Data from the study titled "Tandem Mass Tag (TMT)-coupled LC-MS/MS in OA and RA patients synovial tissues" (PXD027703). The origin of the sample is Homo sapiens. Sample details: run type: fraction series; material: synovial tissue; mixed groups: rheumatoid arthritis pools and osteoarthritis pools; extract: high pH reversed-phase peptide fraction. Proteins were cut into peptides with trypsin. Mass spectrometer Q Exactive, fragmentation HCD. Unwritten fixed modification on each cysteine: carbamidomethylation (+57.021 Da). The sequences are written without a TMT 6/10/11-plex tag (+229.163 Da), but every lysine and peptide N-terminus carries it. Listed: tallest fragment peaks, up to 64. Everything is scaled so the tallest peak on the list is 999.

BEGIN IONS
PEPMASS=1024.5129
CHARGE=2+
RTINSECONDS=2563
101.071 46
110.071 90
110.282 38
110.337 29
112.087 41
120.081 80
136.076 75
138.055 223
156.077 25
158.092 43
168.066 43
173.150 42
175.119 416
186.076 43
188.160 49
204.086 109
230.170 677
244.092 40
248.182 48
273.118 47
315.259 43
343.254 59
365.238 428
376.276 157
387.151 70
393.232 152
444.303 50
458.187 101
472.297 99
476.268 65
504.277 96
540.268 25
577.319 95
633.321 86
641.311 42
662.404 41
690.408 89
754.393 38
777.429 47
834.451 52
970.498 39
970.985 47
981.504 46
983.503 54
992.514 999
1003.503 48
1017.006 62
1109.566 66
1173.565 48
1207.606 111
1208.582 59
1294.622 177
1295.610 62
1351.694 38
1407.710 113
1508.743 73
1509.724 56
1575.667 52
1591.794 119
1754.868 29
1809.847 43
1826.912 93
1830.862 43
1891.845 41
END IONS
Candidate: YM[+15.9949]TISGFQIEETIDR - very strong, 99%
Modifications: oxidation on M2 | Calculated monoisotopic mass: 2047.0135 Da | Error: -1.1 ppm | Backbone bonds with an ion: 10 of 14 | Protein match: Annexin A5 (ANXA5, P08758) | Protein positions: 213-227 | Protein's organism: Homo sapiens | Neutral mass: 2047.011 Da
Labelled peaks: y1 at 175.119 | y4 at 504.277 | y5 at 633.321 | y8 at 1003.503 | y10 at 1207.606 | y11 at 1294.622 | y12 at 1407.710 | y13 at 1508.743 | b1 at 393.232 | b2 at 540.268 | b3 at 641.311 | b4 at 754.393 | b8 at 1173.565 | y1-17 at 158.092 | y2-17 at 273.118 | y14-64 at 1591.794 | b2-64 at 476.268 | b3-64 at 577.319 | b5-64 at 777.429 | b6-64 at 834.451 | a1 at 365.238 | parent-64^2 at 992.514 | Q immonium at 101.071 | R-17 immonium at 112.087 | F immonium at 120.081 | Y immonium at 136.076 | cleaved tag at 230.170